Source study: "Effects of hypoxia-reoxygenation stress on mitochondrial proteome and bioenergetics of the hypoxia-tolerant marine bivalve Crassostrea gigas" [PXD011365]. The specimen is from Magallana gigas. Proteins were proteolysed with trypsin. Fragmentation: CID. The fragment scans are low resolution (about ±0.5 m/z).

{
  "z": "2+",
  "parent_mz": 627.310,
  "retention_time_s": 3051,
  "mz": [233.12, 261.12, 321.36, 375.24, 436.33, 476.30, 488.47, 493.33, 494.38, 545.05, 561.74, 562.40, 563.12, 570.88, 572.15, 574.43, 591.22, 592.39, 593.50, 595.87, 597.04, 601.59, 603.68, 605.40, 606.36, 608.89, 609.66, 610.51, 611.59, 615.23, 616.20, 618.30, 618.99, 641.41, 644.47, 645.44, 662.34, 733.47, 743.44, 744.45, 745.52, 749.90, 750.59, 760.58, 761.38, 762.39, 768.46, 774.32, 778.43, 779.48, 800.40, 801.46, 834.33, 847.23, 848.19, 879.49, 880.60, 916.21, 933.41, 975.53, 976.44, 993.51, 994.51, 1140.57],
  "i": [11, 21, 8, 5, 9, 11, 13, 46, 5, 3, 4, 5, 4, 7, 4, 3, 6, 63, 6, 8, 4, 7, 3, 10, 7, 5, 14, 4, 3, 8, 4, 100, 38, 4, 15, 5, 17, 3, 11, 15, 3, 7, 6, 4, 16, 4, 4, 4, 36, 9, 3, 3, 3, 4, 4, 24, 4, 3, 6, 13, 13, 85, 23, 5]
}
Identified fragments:
mz,ion
618.30,precursor-H2O 2+
993.51,y9
592.39,y6
493.33,y5
778.43,y7
879.49,y8
994.51,y9 isotope
261.12,b2
662.34,b5
761.38,b6 or y7-NH3
644.47,b5-H2O
744.45,b6-NH3
975.53,y9-H2O
488.47,y9-H2O 2+
476.30,b4
233.12,a2
743.44,b6-H2O
436.33,y4
779.48,y7 isotope
321.36,y3
570.88,y10 2+
593.50,y6 isotope
933.41,b8
375.24,b3
494.38,y5 isotope
1140.57,y10
880.60,y8 isotope
745.52,b6-NH3 isotope
574.43,y6-H2O
800.40,b7-H2O
733.47,a6
Candidate: IFNTWVGDSSK 99%
Modifications: none
Monoisotopic mass: 1252.6088 Da
Intensity explained: 74%